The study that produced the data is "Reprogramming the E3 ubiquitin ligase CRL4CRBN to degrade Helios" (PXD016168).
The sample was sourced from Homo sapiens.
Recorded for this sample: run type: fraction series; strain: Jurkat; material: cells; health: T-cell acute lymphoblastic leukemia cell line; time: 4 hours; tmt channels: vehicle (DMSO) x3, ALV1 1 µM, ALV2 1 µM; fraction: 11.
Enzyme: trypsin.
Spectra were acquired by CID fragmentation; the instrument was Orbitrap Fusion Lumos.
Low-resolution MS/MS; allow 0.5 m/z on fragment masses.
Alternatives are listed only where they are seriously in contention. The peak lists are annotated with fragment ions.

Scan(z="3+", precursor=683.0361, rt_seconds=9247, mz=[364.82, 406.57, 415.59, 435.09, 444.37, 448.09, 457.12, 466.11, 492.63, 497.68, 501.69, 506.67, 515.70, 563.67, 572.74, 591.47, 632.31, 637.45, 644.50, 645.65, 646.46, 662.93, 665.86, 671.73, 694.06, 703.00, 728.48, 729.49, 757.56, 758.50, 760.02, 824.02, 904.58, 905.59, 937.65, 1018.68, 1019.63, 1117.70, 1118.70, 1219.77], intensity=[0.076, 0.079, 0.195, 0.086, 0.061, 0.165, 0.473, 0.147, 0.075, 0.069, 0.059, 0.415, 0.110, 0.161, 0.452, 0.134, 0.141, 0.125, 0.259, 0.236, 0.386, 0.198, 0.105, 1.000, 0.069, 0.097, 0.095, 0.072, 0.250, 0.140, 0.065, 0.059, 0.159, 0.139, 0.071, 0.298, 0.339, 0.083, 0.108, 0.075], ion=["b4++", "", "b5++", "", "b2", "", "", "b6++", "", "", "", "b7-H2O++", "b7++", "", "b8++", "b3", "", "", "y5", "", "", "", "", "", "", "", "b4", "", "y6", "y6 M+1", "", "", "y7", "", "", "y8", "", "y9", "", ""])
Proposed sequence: [+229.1629]-DVFHTTVNFINQNLR
Probability correct: 99%
PTMs: a TMT 6/10/11-plex tag on the N-terminus
Formula: C89[13C]4H144N25[15N]O26
Backbone bonds with an ion: 9 of 14
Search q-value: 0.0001
Protein match: BH3-interacting domain death agonist (BID, P55957)
Position in protein: 169-183
Species: Homo sapiens
Neutral mass: 2046.086 Da
Residues the ladder does not order: D1-V2, N11-R15